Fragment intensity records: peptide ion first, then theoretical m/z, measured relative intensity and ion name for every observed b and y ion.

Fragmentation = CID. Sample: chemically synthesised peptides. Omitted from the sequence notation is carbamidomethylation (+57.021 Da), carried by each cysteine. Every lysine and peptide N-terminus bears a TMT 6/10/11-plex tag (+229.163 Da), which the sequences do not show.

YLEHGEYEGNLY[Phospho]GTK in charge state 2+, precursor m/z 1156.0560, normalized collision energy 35
376.2757[43.0] "y1"
393.2336[27.0] "b1"
477.3234[7.0] "y2"
506.3176[43.0] "b2"
531.2651[1.0] "y7++"
534.3448[24.0] "y3"
561.2769[1.0] "b7++"
635.3602[100.0] "b3"
654.3089[3.0] "b9++"
677.3181[3.0] "y9++"
711.3304[11.0] "b10++"
741.8394[3.0] "y10++"
770.3501[3.0] "y11++"
772.4191[64.0] "b4"
777.3745[19.0] "y4"
829.4406[22.0] "b5"
838.8796[5.0] "y12++"
889.3873[10.0] "b12++"
890.4586[29.0] "y5"
903.4009[5.0] "y13++"
917.8979[6.0] "b13++"
958.4832[69.0] "b6"
959.9429[66.0] "y14++"
968.4218[84.0] "b14++"
1004.5015[11.0] "y6"
1061.5229[93.0] "y7"
1121.5465[55.0] "b7"
1190.5656[9.0] "y8"
1250.5891[94.0] "b8"
1307.6106[14.0] "b9"
1353.6289[41.0] "y9"
1421.6534[27.0] "b10"
1482.6715[3.0] "y10"
1534.7375[20.0] "b11"
1539.6930[51.0] "y11"
1676.7518[33.0] "y12"
1777.7672[12.0] "b12"
1805.7944[4.0] "y13"
1834.7887[3.0] "b13"
1918.8785[16.0] "y14"
1935.8363[4.0] "b14"

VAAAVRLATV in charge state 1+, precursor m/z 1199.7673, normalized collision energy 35
400.2757[30.9] "b2"
471.3128[57.4] "b3"
542.3500[100.0] "b4"
559.3562[8.8] "y5"
641.4184[80.9] "b5"
658.4246[20.6] "y6"
729.4617[7.4] "y7"
797.5195[66.2] "b6"
800.4988[10.3] "y8"
871.5359[10.3] "y9"
910.6036[16.2] "b7"
981.6407[22.1] "b8"
1082.6884[48.5] "b9"

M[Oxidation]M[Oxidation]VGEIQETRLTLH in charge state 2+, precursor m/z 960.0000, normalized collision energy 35
377.2056[5.3] "b1"
623.3094[5.3] "b3"
639.3937[10.5] "y5"
718.8574[5.3] "b10++"
740.4413[63.1] "y6"
771.9009[5.3] "y13++"
809.3735[26.3] "b5"
825.9233[36.8] "b12++"
869.4839[10.5] "y7"
882.4653[100.0] "b13++"
922.4575[21.1] "b6"
997.5425[10.5] "y8"
1110.6266[31.6] "y9"
1179.5587[31.6] "b8"
1280.6064[5.3] "b9"
1296.6907[31.6] "y11"
1395.7590[10.5] "y12"
1542.7944[10.5] "y13"
1650.8392[5.3] "b12"
1763.9233[15.8] "b13"

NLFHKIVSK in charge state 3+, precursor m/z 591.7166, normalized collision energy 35
344.2131[24.0] "b1"
371.2159[1.0] "b4++"
376.2757[25.0] "y1"
457.2972[25.0] "b2"
463.3078[50.0] "y2"
516.8627[45.0] "y5++"
549.8448[100.0] "b5++"
562.3762[54.0] "y3"
585.3922[13.0] "y6++"
604.3656[22.0] "b3"
606.3869[48.0] "b6++"
655.9211[53.0] "b7++"
658.9264[44.0] "y7++"
675.4603[48.0] "y4"
699.4371[18.0] "b8++"
715.4684[29.0] "y8++"
741.4245[17.0] "b4"
1032.7181[3.0] "y5"
1098.6824[1.0] "b5"
1169.7771[1.0] "y6"

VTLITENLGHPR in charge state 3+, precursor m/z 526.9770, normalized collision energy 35
175.1190[6.0] "y1"
205.1190[2.0] "y3++"
233.6297[3.0] "y4++"
272.1717[46.0] "y2"
290.1717[4.0] "y5++"
329.2386[5.0] "b1"
347.1932[11.0] "y6++"
409.2306[19.0] "y3"
411.7145[5.0] "y7++"
430.2863[6.0] "b2"
462.2383[21.0] "y8++"
466.2521[100.0] "y4"
543.3704[35.0] "b3"
579.3362[21.0] "y5"
625.8462[1.0] "y11++"
654.3797[50.0] "b10++"
656.4544[68.0] "b4"
693.3791[30.0] "y6"
702.9061[2.0] "b11++"
757.5021[20.0] "b5"
822.4217[9.0] "y7"
886.5447[12.0] "b6"
923.4694[9.0] "y8"
1000.5876[13.0] "b7"
1113.6716[2.0] "b8"
1170.6931[5.0] "b9"